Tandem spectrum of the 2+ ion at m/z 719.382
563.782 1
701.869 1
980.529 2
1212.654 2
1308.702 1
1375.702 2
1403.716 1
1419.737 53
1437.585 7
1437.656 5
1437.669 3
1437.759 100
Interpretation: QPNTPAGEVVNRR [60%]
Measured neutral mass: 1436.749 Da
Annotated peaks:
parent 1437.76
y9-NH3 980.53
y11 1212.65

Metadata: This sample is of Chryseobacterium nematophagum origin. For digestion, trypsin was used. Mass spectrometer: timsTOF HT.